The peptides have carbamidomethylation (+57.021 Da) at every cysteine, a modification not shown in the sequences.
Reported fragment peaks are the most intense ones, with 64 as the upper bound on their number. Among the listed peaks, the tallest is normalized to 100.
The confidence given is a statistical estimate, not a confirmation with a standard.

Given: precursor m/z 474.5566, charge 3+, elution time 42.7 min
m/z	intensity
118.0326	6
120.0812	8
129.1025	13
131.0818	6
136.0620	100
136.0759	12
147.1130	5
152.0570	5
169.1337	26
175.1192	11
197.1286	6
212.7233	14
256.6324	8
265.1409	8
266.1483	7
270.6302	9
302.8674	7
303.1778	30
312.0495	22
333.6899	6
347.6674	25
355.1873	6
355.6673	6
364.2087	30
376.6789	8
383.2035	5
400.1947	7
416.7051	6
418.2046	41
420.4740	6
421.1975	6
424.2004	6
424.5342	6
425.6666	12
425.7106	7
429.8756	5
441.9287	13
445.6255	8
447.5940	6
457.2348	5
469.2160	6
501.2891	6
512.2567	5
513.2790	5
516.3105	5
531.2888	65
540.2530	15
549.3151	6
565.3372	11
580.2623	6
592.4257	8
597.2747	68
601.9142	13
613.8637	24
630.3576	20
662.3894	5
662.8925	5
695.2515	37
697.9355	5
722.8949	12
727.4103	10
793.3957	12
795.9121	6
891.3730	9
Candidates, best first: {"RQDS(ph)AGPVLDGAR": "99%"}
Calculated mass: 1420.6460 Da
Error: +1.4 ppm
Intensity explained: 50%
Bond coverage: 7 of 12
Precursor neutral mass: 1420.648 Da
Stretches of unproven order: R1-D3, S4-G6, G11-A12
Peak assignments:
118.0326	6	unassigned
120.0812	8	unassigned
129.1025	13	unassigned
131.0818	6	unassigned
136.0620	100	unassigned
136.0759	12	unassigned
147.1130	5	unassigned
152.0570	5	unassigned
169.1337	26	internal-PV-CO
175.1192	11	y1
197.1286	6	internal-PV
212.7233	14	unassigned
256.6324	8	unassigned
265.1409	8	unassigned
266.1483	7	y5++
270.6302	9	b5-H3PO4++
302.8674	7	unassigned
303.1778	30	y3
312.0495	22	unassigned
333.6899	6	unassigned
347.6674	25	b7-H3PO4++
355.1873	6	unassigned
355.6673	6	unassigned
364.2087	30	y7++
376.6789	8	unassigned
383.2035	5	unassigned
400.1947	7	b3
416.7051	6	unassigned
418.2046	41	y4
420.4740	6	unassigned
421.1975	6	unassigned
424.2004	6	unassigned
424.5342	6	unassigned
425.6666	12	unassigned
425.7106	7	unassigned
429.8756	5	unassigned
441.9287	13	unassigned
445.6255	8	unassigned
447.5940	6	unassigned
457.2348	5	unassigned
469.2160	6	b4-H3PO4
501.2891	6	unassigned
512.2567	5	unassigned
513.2790	5	y5-H2O
516.3105	5	unassigned
531.2888	65	y5
540.2530	15	b5-H3PO4
549.3151	6	unassigned
565.3372	11	unassigned
580.2623	6	unassigned
592.4257	8	unassigned
597.2747	68	b6-H3PO4
601.9142	13	unassigned
613.8637	24	unassigned
630.3576	20	y6
662.3894	5	unassigned
662.8925	5	unassigned
695.2515	37	b6
697.9355	5	unassigned
722.8949	12	unassigned
727.4103	10	y7
793.3957	12	b8-H3PO4
795.9121	6	unassigned
891.3730	9	b8

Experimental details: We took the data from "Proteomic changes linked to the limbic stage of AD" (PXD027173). Sample from Homo sapiens. Experimental condition: material: brain tissue, entorhinal cortex; clinical group: Alzheimer's disease (Braak stage III-IV); extract: Fe(III)-IMAC phosphopeptide enrichment. The digestion used trypsin. Acquisition details: instrument Q Exactive HF, fragmentation HCD.